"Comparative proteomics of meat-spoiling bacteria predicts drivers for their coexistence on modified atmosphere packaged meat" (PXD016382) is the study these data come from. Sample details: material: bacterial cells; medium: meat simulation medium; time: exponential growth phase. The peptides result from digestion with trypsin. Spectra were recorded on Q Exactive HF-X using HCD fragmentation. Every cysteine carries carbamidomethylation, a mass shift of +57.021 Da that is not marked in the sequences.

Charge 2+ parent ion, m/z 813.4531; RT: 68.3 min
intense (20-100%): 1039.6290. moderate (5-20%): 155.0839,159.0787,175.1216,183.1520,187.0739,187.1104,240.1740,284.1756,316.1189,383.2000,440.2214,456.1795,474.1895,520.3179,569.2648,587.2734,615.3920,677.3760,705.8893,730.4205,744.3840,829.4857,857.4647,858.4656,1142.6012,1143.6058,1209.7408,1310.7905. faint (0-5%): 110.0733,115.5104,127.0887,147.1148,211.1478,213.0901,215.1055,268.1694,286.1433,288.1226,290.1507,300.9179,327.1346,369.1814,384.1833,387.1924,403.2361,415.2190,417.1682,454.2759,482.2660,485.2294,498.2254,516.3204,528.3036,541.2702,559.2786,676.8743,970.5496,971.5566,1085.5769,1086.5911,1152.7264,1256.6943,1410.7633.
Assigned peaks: 175.1216 = y1, 290.1507 = y2, 403.2361 = y3, 516.3204 = y4, 615.3920 = y5, 730.4205 = y6, 829.4857 = y7, 1039.6290 = y9, 520.3179 = y9++, 1152.7264 = y10, 1209.7408 = y11, 1310.7905 = y12, 187.0739 = b2, 316.1189 = b3, 417.1682 = b4, 474.1895 = b5, 587.2734 = b6, 456.1795 = b5-H2O, 569.2648 = b6-H2O, 159.0787 = a2, 288.1226 = a3, 559.2786 = a6, 183.1520 = internal LP-CO, 211.1478 = internal LP, 268.1694 = internal GLP
Matches:
1) DAETGLPLVDVILDR - 0.99
Chemical formula: C71H120N18O25
Theoretical neutral mass: 1624.8672 Da
Precursor mass error: +15.0 ppm
Intensity explained: 56%
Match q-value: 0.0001
Species: Brochothrix thermosphacta
Apparently also in the isolation window: DVGPIGDIITDLMHK [z=2] - 147.1148 = y1, 215.1055 = b2, 284.1756 = y2, 369.1814 = b4, 415.2190 = y3, 482.2660 = b5, 528.3036 = y4, 744.3840 = y6, 857.4647 = y7, 970.5496 = y8, 1085.5769 = y9, 1142.6012 = y10